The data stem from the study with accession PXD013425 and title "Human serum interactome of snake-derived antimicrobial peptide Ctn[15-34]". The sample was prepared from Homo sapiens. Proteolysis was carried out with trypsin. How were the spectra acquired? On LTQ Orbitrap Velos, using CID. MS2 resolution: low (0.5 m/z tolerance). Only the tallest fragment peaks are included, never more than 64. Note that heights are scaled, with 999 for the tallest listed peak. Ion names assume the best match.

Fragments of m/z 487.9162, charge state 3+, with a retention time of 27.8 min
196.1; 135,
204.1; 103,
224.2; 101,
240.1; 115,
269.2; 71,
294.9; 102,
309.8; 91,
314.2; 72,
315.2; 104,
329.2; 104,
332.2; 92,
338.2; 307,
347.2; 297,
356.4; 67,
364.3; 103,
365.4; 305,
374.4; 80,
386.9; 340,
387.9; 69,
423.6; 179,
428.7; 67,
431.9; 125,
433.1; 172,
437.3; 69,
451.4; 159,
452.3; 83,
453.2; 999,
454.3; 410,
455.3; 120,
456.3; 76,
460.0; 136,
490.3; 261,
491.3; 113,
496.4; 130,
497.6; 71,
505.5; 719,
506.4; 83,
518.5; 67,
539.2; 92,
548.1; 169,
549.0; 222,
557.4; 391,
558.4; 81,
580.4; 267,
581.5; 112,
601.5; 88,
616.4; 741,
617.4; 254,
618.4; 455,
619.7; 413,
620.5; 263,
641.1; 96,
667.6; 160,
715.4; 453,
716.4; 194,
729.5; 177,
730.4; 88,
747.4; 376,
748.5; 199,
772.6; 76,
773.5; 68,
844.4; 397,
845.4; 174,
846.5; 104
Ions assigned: 204.1 y2 | 224.2 b2-H2O | 309.8 y6 2+ | 314.2 y3-H2O | 332.2 y3 | 338.2 b3-H2O | 365.4 y7 2+ | 433.1 y4 | 453.2 b4-H2O | 454.3 b4-H2O 13C | 490.3 y5 | 491.3 y5 13C | 496.4 y9 2+ | 616.4 b5-H2O | 617.4 b5-H2O 13C | 618.4 y6 | 667.6 y12 2+ | 715.4 b6-H2O | 716.4 b6-H2O 13C | 729.5 y7 | 730.4 y7 13C | 844.4 b7 | 845.4 b7 13C
Suggested sequence: QINDYVE[-18.0106]KGTQGK 0.50 / QIND[-18.0106]YVEKGTQGK 0.30
Same sequence; the site is what is uncertain.
Neutral mass: 1460.727 Da